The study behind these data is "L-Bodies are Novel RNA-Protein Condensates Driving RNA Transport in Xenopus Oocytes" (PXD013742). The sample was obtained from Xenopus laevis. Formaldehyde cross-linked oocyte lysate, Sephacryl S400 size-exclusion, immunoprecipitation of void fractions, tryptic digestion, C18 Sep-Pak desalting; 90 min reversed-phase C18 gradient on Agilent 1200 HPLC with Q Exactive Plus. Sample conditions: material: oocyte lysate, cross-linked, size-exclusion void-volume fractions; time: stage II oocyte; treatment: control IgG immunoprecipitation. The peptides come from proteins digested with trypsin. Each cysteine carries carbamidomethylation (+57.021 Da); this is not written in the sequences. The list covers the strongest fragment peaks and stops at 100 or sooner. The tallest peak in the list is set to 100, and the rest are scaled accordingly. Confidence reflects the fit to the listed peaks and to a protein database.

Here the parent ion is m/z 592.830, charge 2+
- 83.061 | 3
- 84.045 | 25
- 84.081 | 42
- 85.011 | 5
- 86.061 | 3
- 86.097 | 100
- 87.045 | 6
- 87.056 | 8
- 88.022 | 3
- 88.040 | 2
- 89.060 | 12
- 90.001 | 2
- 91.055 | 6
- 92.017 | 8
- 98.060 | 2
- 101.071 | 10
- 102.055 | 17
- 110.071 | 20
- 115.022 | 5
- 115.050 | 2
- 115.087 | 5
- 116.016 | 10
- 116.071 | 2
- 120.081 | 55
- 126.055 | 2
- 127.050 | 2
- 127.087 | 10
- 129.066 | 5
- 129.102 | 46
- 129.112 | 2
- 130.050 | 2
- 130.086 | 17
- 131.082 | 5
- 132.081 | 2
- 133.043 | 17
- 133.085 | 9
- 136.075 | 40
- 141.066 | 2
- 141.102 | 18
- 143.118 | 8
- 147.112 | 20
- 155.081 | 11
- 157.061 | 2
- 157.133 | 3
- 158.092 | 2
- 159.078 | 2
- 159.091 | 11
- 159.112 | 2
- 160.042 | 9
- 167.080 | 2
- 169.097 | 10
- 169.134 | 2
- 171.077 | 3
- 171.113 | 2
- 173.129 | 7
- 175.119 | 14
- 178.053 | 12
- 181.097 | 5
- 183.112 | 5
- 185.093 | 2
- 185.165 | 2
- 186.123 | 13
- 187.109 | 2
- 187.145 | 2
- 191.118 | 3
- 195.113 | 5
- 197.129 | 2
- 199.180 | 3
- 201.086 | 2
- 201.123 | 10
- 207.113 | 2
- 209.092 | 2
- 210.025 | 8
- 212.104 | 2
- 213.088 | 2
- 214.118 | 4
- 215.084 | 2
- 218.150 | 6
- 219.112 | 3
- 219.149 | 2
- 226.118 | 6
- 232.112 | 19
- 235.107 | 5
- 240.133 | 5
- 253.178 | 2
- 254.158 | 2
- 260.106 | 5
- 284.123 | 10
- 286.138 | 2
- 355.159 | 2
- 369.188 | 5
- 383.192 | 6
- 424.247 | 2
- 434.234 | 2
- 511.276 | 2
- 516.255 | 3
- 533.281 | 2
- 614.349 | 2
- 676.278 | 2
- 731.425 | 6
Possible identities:
1. APGEVDLTALAK, near certain
Molecular formula: C52H89N13O18
Theoretical neutral mass: 1183.6449 Da
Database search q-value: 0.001
Measured neutral mass: 1183.645 Da
Assigned peaks: y1 = 147.112, y2 = 218.150, y7 = 731.425, b2 = 169.097, b3 = 226.118, b4 = 355.159, y1-H2O = 129.102, y1-NH3 = 130.086, y2-NH3 = 201.123, a2 = 141.102, int. PGE = 284.123, int. GEV = 286.138, int. PGEV = 383.192, E-H2O immonium = 84.045, K-NH3 immonium = 84.081, L/I immonium = 86.097, D immonium = 88.040, E immonium = 102.055